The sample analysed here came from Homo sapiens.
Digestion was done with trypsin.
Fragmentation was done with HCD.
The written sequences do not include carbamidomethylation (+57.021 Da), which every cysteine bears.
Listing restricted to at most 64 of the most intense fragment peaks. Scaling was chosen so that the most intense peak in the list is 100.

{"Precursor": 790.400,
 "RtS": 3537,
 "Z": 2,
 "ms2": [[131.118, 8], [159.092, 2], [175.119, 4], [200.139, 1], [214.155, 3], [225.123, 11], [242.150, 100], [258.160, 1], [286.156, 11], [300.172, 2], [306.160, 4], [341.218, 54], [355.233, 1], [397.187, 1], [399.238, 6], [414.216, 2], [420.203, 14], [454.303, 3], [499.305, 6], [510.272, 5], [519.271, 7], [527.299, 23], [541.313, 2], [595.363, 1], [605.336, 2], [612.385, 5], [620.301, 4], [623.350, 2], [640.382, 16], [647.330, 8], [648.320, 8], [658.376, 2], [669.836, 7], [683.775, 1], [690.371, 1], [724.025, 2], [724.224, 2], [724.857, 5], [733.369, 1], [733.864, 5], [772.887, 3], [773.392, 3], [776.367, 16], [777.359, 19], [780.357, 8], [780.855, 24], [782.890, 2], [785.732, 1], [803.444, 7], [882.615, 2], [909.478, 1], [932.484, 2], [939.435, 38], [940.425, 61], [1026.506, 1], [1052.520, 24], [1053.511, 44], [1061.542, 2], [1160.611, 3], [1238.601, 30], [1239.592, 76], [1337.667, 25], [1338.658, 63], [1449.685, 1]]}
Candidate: IQVWLYEQ(deam)VNMR
Conf.: 0.99
Modified residues: deamidation on Q8
Elemental formula: C72H110N18O20S
Theoretical neutral mass: 1578.7864 Da
Explained intensity: 73%
Protein match: Small nuclear ribonucleoprotein E (SNRPE, P62304)
Measured neutral mass: 1578.785 Da
Fragment matches: imm W (159.092), y_1 (175.119), a_2 (214.155), b_2-NH3 (225.123), b_2 (242.150), int VW-CO (258.160), int VW (286.156), int WL (300.172), y_2 (306.160), b_3 (341.218), int VWL (399.238), int QVW (414.216), y_3 (420.203), a_4 (499.305), b_4-NH3 (510.272), y_4 (519.271), b_4 (527.299), a_5 (612.385), y_9²⁺ (620.301), b_5-NH3 (623.350), b_5 (640.382), y_5 (648.320), y_10²⁺ (669.836), y_11-H2O²⁺ (724.857), y_11²⁺ (733.864), y_6 (777.359), b_6 (803.444), b_7 (932.484), y_7 (940.425), y_8 (1053.511), b_8 (1061.542), b_9 (1160.611), y_9 (1239.592), y_10 (1338.658), y_11-NH3 (1449.685)